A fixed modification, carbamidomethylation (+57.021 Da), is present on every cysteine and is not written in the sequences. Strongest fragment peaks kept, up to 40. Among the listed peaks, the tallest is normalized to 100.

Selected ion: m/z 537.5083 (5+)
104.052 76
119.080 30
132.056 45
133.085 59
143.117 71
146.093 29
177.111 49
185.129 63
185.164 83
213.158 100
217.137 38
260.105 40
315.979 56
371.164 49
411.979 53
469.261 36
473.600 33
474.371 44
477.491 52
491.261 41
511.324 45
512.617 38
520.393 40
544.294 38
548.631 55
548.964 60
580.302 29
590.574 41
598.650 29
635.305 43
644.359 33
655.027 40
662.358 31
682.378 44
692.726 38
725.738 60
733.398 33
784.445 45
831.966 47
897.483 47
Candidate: LVLAGGPLGLMQAVLDHTIPYLHVR, fairly high, 90%
PTMs: none
Monoisotopic mass: 2682.5043 Da
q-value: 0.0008
From protein: Isovaleryl-CoA dehydrogenase, mitochondrial (IVD, P26440)
Position in protein: 288-312
Taxon: Homo sapiens
Neutral mass: 2682.505 Da
Order not fixed by the main ion series: L1-V2, L3-G6, G9-V14, L15-I19, P20-R25
What each peak is:
104.052 → Imm-M
185.164 → a2
213.158 → b2
511.324 → b6
655.027 → y17^3
682.378 → y11^2
692.726 → y18^3
784.445 → y6

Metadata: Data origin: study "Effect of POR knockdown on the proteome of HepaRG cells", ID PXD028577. Derived from Homo sapiens. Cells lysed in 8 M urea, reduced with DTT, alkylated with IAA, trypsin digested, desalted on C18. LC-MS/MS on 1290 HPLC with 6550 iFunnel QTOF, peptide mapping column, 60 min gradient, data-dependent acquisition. Experimental condition: strain: HepaRG; material: differentiated HepaRG cells; genotype: vector control. Proteolytic enzyme: trypsin. The instrument in this experiment was 6550 iFunnel Q-TOF LC/MS.